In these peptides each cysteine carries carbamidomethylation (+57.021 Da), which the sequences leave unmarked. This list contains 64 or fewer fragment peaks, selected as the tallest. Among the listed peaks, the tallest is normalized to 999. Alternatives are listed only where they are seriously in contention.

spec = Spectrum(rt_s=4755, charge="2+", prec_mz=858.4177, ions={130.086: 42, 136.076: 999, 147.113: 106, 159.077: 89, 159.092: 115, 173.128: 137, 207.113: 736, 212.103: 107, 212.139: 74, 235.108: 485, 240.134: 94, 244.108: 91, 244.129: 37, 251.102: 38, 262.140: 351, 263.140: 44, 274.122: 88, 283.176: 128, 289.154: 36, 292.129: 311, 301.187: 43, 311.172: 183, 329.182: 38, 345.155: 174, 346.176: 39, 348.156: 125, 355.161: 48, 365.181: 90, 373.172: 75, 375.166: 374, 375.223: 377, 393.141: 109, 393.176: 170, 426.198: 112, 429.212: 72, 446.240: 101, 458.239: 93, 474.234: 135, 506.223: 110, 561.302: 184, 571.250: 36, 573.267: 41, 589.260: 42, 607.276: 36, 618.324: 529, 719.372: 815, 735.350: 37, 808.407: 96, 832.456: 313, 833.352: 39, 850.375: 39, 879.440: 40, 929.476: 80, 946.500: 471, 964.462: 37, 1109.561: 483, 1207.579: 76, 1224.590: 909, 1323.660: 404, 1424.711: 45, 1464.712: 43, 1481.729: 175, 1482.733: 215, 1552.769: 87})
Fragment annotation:
  136.076 imm(Y)
  1224.590 y10
  719.372 y6
  207.113 a2
  618.324 y5
  235.108 b2
  1109.561 y9
  946.500 y8
  1323.660 y11
  375.223 y3
  375.166 b4-H2O
  262.140 y2
  832.456 y7
  292.129 b3
  1482.733 y13 iso1
  561.302 y4
  311.172 int. NIT-H2O
  1481.729 y13
  345.155 int. TGW
  393.176 b4
  474.234 b5-H2O
  159.092 imm(W)
  506.223 int. DYNI
  393.141 int. DYN
  147.113 y1
  458.239 int. ITGW
  244.108 int. GW
  365.181 a4
  159.077 int. GT
  274.122 b3-H2O
  1552.769 y14
  929.476 y8-NH3
  373.172 int. GTVD
  1424.711 y12
  1464.712 y13-NH3
  589.260 b6-H2O
  130.086 y1-NH3
  329.182 int. NIT
  244.129 y2-H2O
  607.276 b6
Assignment: YAGTVDYNITGWLDK
Conf.: 99%
Mods: none | Formula: C79H114N18O25 | Precursor mass error: +0.3 ppm | Intensity explained: 86% | Backbone bonds with an ion: 14 of 14 | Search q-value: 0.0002 | Neutral mass: 1714.821 Da

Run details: Sample species: Mus musculus. Laser microdissection of type I and II soleus fiber sarcoplasm; formic acid lysis, reduction/alkylation, tryptic digestion; ~200 ng peptides on UltiMate 3000 nano LC coupled to Q Exactive, label-free DDA; Mascot search, spectral counting. Conditions of this sample: material: soleus muscle fiber sarcoplasm, laser-microdissected; extract: tryptic digest. Cleaved with trypsin. Spectra from Q Exactive.